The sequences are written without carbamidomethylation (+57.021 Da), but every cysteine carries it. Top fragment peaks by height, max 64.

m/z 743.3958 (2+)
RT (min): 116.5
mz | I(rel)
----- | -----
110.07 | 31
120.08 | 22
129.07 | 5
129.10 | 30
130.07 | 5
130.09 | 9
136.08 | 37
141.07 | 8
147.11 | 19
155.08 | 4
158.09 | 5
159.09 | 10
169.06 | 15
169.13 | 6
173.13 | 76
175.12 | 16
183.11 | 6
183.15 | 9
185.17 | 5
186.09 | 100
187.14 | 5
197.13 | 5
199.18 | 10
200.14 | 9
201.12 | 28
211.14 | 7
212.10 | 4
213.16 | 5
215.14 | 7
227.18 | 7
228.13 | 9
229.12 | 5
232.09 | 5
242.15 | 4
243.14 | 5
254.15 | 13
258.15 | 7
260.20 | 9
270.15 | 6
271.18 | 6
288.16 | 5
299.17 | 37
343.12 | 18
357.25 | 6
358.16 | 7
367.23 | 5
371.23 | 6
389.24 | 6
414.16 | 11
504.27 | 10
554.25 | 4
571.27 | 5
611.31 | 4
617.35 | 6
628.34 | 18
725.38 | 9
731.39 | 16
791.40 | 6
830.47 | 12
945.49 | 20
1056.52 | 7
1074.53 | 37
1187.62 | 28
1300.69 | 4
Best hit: ANILEDVNLDELK (very strong)
PTMs: none; Elemental formula: C64H108N16O24; Calculated mass: 1484.7722 Da; Mass error: +3.2 ppm; Intensity explained: 54%; Backbone bonds with an ion: 11 of 12; Protein match: Midasin (Mdn1, A2ANY6); Position in protein: 2866-2878; Taxon: Mus musculus; Residues the ladder does not order: A1-N2
Assignments: 129.10 is y1-H2O+ | 130.09 is y1-NH3+ | 147.11 is y1+ | 158.09 is a2+ | 169.06 is b2-NH3+ | 186.09 is b2+ | 199.18 is int IL-CO | 200.14 is int NI-CO | 201.12 is int LD-CO | 215.14 is int LE-CO | 227.18 is int IL | 228.13 is int NI | 229.12 is int LD | 243.14 is int LE | 260.20 is y2+ | 271.18 is a3+ | 299.17 is b3+ | 371.23 is y3-H2O+ | 389.24 is y3+ | 504.27 is y4+ | 617.35 is y5+ | 731.39 is y6+ | 830.47 is y7+ | 945.49 is y8+ | 1056.52 is y9-H2O+ | 1074.53 is y9+ | 1187.62 is y10+ | 1300.69 is y11+

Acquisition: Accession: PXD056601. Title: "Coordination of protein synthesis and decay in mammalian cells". The sample material stems from Mus musculus. The proteins had been digested by trypsin. Acquisition: HCD on Orbitrap Exploris 480.